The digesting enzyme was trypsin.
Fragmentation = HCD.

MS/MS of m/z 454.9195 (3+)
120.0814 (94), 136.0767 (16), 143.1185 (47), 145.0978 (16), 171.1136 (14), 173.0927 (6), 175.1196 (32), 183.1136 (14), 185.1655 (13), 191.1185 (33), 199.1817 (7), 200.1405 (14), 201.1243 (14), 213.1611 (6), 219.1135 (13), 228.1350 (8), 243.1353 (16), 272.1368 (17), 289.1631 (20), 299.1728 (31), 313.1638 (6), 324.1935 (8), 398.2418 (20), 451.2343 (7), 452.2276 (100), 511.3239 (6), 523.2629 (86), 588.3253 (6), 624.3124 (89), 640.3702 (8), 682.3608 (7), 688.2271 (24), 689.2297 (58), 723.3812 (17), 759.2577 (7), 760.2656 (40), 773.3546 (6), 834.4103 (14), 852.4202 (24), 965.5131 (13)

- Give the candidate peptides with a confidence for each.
  GLQVIEVTAYNR
P(correct): 99%
Lower-ranked matches: -

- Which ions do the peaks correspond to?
  y1 +R 175.1196
y2 +N 289.1631
y3 +Y 452.2276
y4 +A 523.2629
y5 +T 624.3124
y6 +V 723.3812
y7 +E 852.4202
y8 +I 965.5131
b2 +GL 171.1136
b3 +Q 299.1728
b4 +V 398.2418
b5 +I 511.3239
b6 +E 640.3702
y2-NH3 272.1368
y7-H2O 834.4103
a2 143.1185
internal TA-CO 145.0978
internal TA 173.0927
internal VT-H2O 183.1136
internal VI-CO 185.1655
internal QV-CO 200.1405
internal VT 201.1243
internal VI 213.1611
internal QV 228.1350
internal IE 243.1353
imm. Y 136.0767